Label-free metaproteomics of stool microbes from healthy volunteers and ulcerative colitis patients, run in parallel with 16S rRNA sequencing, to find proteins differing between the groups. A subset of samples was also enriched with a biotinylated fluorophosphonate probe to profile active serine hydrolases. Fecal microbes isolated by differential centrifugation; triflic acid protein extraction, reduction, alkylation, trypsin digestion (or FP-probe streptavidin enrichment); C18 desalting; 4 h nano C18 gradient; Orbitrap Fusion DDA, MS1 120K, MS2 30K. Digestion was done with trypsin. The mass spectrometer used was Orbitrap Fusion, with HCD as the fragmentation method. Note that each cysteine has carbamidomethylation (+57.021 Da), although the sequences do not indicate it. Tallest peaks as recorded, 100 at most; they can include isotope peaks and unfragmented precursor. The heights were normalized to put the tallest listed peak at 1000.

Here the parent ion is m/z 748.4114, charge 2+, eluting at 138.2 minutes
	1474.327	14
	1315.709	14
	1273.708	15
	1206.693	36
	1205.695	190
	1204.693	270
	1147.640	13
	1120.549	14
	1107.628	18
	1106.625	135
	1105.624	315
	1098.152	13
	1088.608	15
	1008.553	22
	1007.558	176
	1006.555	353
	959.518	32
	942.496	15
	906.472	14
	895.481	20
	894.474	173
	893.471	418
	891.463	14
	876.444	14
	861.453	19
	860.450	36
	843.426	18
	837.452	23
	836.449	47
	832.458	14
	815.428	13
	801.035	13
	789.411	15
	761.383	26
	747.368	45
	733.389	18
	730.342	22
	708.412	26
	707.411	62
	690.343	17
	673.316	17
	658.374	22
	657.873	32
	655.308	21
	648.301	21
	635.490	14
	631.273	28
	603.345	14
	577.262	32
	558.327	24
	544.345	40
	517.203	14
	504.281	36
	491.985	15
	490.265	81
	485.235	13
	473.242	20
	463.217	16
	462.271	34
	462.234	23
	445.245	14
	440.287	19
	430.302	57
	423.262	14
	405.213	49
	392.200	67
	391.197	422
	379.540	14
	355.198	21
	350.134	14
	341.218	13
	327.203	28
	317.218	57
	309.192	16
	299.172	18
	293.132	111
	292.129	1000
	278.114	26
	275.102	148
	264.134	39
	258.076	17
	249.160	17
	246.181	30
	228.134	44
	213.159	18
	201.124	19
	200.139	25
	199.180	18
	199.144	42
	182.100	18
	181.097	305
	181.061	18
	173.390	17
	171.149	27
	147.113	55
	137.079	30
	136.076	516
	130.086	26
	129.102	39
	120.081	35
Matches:
1) YQVVLGEYNLAVK | 99%
Modified residues: none; Chemical formula: C70H110N16O20; Calculated monoisotopic mass: 1494.8082 Da; Share of listed intensity explained: 81%; Measured neutral mass: 1494.808 Da
Interpreted peaks:
147.11,y1
246.18,y2
317.22,y3
430.30,y4
544.35,y5
707.41,y6
836.45,y7
893.47,y8
1006.56,y9
1105.62,y10
1204.69,y11
292.13,b2
391.20,b3
490.27,b4
603.35,b5
789.41,b7
129.10,y1-H2O
130.09,y1-NH3
876.44,y8-NH3
657.87,y12-H2O 2+
275.10,b2-NH3
473.24,b4-NH3
264.13,a2
462.27,a4
171.15,internal VV-CO
199.14,internal VV
200.14,internal QV-CO
213.16,internal VL
228.13,internal QV
278.11,internal YN
299.17,internal NLA
327.20,internal QVV
350.13,internal GEY
440.29,internal QVVL
462.23,internal YNLA
463.22,internal LGEY
136.08,imm Y
137.08,imm Y M+1
293.13,b2 M+1
392.20,b3 M+1
658.37,y12-H2O 2+ M+1
708.41,y6 M+1
837.45,y7 M+1
894.47,y8 M+1
895.48,y8 M+2
1007.56,y9 M+1
1008.55,y9 M+2
1106.63,y10 M+1
1107.63,y10 M+2
1205.70,y11 M+1
1206.69,y11 M+2